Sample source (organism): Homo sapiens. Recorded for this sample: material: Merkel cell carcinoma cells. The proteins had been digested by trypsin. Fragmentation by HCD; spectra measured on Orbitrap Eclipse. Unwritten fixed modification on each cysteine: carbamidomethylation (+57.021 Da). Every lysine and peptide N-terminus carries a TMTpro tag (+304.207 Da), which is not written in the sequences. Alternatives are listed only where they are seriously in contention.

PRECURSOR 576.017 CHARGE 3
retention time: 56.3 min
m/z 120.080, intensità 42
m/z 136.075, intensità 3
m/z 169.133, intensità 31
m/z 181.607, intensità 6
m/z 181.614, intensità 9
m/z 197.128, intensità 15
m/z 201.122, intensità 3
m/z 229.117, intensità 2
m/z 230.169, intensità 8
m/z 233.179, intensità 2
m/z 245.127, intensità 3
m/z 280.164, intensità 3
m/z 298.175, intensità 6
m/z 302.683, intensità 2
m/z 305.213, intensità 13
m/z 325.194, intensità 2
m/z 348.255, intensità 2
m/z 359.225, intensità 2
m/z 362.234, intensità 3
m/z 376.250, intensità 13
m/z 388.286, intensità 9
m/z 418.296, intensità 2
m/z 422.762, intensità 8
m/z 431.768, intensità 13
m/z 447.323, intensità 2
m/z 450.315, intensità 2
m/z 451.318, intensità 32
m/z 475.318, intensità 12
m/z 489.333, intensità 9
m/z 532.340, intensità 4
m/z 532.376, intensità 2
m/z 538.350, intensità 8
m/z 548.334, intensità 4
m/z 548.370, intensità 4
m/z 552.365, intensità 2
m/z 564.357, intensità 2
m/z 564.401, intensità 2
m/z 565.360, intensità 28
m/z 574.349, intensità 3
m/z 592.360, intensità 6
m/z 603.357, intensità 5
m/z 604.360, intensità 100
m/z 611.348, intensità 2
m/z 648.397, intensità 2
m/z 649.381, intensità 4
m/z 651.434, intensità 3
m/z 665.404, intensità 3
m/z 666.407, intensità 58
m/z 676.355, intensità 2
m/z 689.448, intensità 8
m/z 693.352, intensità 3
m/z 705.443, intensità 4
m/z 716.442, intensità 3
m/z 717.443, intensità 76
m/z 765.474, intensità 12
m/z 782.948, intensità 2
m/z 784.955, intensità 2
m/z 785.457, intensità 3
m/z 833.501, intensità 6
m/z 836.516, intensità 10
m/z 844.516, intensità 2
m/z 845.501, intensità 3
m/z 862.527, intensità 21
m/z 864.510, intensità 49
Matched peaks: [(120.080, "imm F"), (169.133, "int PV-CO"), (197.128, "int PV"), (201.122, "int VT"), (229.117, "int ID"), (245.127, "int FP"), (280.164, "int PVT-H2O"), (298.175, "int PVT"), (305.213, "tag ion"), (325.194, "y3-NH3^2"), (348.255, "a1"), (376.250, "b1"), (422.762, "y5-H2O^2"), (431.768, "y5^2"), (451.318, "y1"), (489.333, "b2"), (548.334, "y2-NH3"), (565.360, "y2"), (604.360, "b3"), (648.397, "y3-H2O"), (649.381, "y3-NH3"), (666.407, "y3"), (689.448, "a4"), (717.443, "b4"), (765.474, "y4"), (836.516, "a5"), (844.516, "y5-H2O"), (845.501, "y5-NH3"), (862.527, "y5"), (864.510, "b5")]
Candidate: AIDIFPVTNK
P(correct): 99%
Not ruled out: none close
Theoretical neutral mass: 1725.0322 Da; Intensity explained: 81%; Backbone bonds with an ion: 9 of 9; Cleavage: one end was not made by the enzyme; Order not fixed by the main ion series: none